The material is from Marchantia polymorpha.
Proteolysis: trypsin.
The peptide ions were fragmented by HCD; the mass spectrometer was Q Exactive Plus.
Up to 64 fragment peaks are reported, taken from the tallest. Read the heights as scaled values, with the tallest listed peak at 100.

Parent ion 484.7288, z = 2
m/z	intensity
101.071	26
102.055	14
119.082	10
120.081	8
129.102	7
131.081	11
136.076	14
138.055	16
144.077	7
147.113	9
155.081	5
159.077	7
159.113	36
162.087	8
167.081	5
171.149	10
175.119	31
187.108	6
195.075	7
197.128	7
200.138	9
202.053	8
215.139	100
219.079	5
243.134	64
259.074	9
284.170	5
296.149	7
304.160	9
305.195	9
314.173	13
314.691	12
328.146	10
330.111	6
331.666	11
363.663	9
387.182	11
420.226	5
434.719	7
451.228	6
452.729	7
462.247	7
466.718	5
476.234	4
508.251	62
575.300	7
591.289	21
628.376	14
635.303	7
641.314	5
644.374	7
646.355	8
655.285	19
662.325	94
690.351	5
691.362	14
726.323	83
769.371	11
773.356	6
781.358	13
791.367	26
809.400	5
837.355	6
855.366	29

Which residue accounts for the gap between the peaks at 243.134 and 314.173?
The distance between the peaks is 71.039, which fits the residue mass of alanine (A), 71.037.

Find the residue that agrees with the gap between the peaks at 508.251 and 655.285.
Difference 147.034, in line with methionine (M) with oxidation (residue mass 147.035).

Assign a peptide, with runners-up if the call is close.
LEAM(ox)GFER
Assignment confidence: 99%

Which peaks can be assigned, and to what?
imm. E (102.06) | imm. F (120.08) | y1 (175.12) | a2 (215.14) | int. AM(ox) (219.08) | b2 (243.13) | y5-CH4SO++ (296.15) | y2 (304.16) | b3 (314.17) | y5++ (328.15) | y6-CH4SO++ (331.67) | y6++ (363.66) | y3 (451.23) | precursor-CH4SO++ (452.73) | y4 (508.25) | y5-CH4SO (591.29) | y5 (655.29) | y6-CH4SO (662.33) | y6 (726.32) | y7-CH4SO (791.37) | y7-H2O (837.36) | y7 (855.37)

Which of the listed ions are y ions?
y1, y2, y3, y4, y5, y6 and y7.

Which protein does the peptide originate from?
Ubiquitin receptor RAD23 (AXG93_4689s1330, A0A176WN26), residues 418 to 425 (shared; other genes: 1).

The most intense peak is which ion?
The signal at m/z 215.139 is annotated a2: the first 2 residues (LE), charge 1+, minus CO.